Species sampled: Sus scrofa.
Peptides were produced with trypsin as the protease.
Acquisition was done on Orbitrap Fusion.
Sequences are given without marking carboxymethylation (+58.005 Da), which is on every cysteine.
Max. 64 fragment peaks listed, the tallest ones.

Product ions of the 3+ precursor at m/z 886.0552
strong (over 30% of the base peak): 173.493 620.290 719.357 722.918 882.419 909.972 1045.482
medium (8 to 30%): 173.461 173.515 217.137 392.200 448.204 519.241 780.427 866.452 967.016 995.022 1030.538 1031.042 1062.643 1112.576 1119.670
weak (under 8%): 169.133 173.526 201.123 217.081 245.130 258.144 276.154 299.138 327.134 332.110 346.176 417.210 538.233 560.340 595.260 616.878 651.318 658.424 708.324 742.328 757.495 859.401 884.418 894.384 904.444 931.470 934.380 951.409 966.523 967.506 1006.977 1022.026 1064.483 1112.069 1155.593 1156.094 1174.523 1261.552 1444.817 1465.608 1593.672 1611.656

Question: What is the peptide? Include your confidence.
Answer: IMFINNCGLTDDSEYYVTAGDEK, probability 99%

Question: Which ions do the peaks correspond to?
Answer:
276.154  y2
448.204  y4
519.241  y5
620.290  y6
719.357  y7
882.419  y8
1045.482  y9
1174.523  y10
1261.552  y11
245.130  b2
392.200  b3
894.384  b7
951.409  b8
1064.483  b9
1611.656  b14
258.144  y2-H2O
934.380  b8-NH3
1465.608  b13-NH3
1593.672  b14-H2O
217.137  a2
332.110  internal TDD
Likely also present: ISFSYAGLSGDDPDLGPAHVVTVIAR, 3+, precursor 886.46. Ions: b2 201.123, y6 658.424, y7 757.495, y10 1062.643, y14 1444.817